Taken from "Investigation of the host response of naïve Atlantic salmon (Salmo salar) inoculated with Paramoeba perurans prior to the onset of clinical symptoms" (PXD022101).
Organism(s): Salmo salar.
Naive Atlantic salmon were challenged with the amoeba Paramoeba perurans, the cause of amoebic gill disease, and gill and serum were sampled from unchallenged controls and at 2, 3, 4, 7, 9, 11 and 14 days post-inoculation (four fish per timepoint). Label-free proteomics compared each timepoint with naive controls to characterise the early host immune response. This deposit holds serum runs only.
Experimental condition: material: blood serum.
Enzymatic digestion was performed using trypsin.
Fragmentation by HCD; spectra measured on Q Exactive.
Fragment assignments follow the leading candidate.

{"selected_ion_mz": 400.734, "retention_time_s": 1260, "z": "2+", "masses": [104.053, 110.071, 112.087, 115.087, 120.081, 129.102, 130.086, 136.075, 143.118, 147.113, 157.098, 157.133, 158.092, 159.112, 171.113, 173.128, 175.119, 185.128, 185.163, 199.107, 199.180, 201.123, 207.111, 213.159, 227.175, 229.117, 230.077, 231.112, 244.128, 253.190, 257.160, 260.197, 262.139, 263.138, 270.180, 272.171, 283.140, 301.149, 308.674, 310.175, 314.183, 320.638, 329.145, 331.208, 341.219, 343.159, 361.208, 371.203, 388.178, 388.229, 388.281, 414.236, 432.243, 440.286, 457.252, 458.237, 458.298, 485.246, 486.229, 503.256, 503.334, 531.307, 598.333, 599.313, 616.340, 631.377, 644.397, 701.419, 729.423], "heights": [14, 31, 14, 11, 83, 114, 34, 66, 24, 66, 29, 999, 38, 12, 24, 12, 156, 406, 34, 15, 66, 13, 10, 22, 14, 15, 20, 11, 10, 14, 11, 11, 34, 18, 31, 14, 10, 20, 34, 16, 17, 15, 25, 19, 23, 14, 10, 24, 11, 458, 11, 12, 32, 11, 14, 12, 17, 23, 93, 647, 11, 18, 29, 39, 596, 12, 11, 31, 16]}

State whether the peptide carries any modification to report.
Affirmative: deamidation on N4.

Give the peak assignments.
a2 = 157.13; y5 = 503.26; y6 = 616.34; y4 = 388.23; b2 = 185.13; y1 = 175.12; int(GV-CO) = 129.10; y5-NH3 = 486.23; int(LL-CO) = 199.18; y6-NH3 = 599.31; y1-NH3 = 158.09; y6++ = 308.67; int(GV) = 157.10; int(N[Deamidated]GGV) = 329.15; y4-NH3 = 371.20; int(N[Deamidated]GG) = 230.08; y3 = 331.21; y3-NH3 = 314.18; y7 = 729.42; int(LN[Deamidated]) = 229.12; int(LN[Deamidated]GG) = 343.16; int(LL) = 227.18; Imm-R-NH3 = 112.09; int(LN[Deamidated]-CO) = 201.12; y2-NH3 = 257.16

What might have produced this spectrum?
ALLN[Deamidated]GGVR
Certainty: 0.99
Other candidates: none found

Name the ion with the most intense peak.
m/z 157.133 is assigned as a2, that is, the first 2 residues (AL), charge 1+, minus CO.

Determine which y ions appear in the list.
y1, y3, y4, y5, y6 and y7.

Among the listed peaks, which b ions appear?
b2.

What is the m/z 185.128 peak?
m/z 185.128 corresponds to b2, i.e. the first 2 residues (AL), charge 1+.